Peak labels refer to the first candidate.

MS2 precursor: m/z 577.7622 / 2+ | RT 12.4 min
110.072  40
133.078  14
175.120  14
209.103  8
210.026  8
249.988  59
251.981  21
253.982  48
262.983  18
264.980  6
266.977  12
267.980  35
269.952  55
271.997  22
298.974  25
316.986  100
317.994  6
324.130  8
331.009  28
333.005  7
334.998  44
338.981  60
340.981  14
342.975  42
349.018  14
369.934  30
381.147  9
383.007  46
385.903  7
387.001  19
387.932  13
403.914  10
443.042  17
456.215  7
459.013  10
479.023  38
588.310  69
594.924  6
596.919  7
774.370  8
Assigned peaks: y1+ +R = 175.120; y5+ = 588.310; y7+ +AD = 774.370; y8++ +H = 456.215; b3+ +DQH = 381.147; b6-NH3++ = 324.130; imm(H) = 110.072
Interpretation: DQHADPQTSR, 90%
Calculated mass: 1153.5112 Da
Explained intensity: 15%
Bond coverage: 4 of 9
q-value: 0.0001
Protein: RasGAP-activating-like protein 1 (Rasal1, Q9Z268)

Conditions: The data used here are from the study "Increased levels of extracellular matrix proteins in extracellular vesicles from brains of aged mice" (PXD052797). The sample material stems from Mus musculus. Hemibrains collagenase-digested, differential centrifugation, sucrose gradient ultracentrifugation (EV fraction 2); 5 µg protein SDS-PAGE, three gel fractions per lane, trypsin digestion; LC-MS/MS on Q Exactive HF-X; spectral counting. Experimental condition: strain: C57BL/6J; material: brain extracellular vesicles. Protein cleavage by trypsin.